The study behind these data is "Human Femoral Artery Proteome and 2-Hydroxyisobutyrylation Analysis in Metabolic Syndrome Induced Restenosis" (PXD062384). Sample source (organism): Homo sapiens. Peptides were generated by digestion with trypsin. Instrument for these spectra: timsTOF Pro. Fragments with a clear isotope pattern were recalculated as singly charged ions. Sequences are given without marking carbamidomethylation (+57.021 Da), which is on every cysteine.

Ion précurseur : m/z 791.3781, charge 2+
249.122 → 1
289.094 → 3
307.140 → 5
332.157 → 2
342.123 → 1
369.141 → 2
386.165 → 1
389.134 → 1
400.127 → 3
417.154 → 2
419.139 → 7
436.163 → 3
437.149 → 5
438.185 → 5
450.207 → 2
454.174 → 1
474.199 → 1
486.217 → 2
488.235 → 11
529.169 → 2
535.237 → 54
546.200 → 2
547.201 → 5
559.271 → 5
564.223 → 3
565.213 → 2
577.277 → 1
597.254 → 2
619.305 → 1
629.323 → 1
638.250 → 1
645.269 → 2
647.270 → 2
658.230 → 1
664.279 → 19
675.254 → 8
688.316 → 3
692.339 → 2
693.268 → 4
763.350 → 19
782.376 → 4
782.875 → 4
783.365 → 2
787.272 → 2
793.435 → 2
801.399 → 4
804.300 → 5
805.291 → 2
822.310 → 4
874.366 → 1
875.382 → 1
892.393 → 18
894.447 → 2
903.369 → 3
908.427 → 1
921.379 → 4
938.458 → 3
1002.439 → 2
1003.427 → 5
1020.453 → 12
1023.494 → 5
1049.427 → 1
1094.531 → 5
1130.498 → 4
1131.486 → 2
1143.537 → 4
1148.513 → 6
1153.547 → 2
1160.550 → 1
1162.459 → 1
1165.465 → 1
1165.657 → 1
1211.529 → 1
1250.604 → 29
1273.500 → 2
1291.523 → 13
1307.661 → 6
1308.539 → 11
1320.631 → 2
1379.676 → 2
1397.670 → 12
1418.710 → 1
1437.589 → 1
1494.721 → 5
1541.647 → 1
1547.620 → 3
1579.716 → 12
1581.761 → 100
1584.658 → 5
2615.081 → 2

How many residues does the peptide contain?
Peptide length = 14 residues.

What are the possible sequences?
SPFPSQHLEAPEDK - 99%

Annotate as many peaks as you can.
b_3: 332.157
int PSQH: 450.207
y_4: 488.235
y_5: 559.271
y_10++: 577.277
y_6: 688.316
int PSQHLE: 692.339
b_7-H2O: 763.350
prec-H2O++: 782.376
prec-NH3++: 782.875
y_7: 801.399
b_8: 894.447
y_8: 938.458
b_9: 1023.494
b_10: 1094.531
y_10: 1153.547
y_11: 1250.604
b_12: 1320.631
y_12: 1397.670
y_13: 1494.721
prec: 1581.761